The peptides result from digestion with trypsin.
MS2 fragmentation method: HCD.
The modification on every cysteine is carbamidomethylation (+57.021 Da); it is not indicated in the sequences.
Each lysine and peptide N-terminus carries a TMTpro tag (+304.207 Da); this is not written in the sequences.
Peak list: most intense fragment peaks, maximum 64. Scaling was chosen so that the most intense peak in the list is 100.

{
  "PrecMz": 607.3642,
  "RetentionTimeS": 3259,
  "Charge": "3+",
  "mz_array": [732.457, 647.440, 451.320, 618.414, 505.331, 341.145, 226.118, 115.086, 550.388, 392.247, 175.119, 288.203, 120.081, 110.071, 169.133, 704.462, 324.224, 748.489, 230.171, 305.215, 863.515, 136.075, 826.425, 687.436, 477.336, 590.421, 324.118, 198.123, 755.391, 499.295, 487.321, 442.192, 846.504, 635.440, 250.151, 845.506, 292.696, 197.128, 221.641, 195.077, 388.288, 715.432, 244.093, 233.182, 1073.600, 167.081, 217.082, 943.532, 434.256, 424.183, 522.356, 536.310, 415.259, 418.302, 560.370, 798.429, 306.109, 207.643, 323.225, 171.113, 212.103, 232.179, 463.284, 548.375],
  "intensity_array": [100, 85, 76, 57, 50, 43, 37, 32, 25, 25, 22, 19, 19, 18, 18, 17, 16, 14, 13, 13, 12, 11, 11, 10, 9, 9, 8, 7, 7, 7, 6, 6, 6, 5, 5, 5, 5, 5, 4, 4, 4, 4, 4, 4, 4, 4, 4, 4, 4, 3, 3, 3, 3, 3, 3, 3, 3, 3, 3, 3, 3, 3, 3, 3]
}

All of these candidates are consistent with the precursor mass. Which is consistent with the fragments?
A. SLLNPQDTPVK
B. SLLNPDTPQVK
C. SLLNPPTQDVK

Choice A (SLLNPQDTPVK).

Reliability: confident, 99%
Fragment assignments:
| m/z | ion |
|---|---|
| 169.133 | int PV-CO |
| 197.128 | int PV |
| 198.123 | int PQ-CO |
| 212.103 | int NP |
| 217.082 | int DT |
| 226.118 | int PQ |
| 244.093 | int QD |
| 305.215 | intact tag |
| 324.224 | y3(2+) |
| 341.145 | int PQD |
| 392.247 | b1 |
| 442.192 | int PQDT |
| 451.320 | y1 |
| 477.336 | a2 |
| 487.321 | b2-H2O |
| 505.331 | b2 |
| 550.388 | y2 |
| 590.421 | a3 |
| 618.414 | b3 |
| 647.440 | y3 |
| 704.462 | a4 |
| 715.432 | b4-NH3 |
| 732.457 | b4 |
| 748.489 | y4 |
| 845.506 | y5-H2O |
| 863.515 | y5 |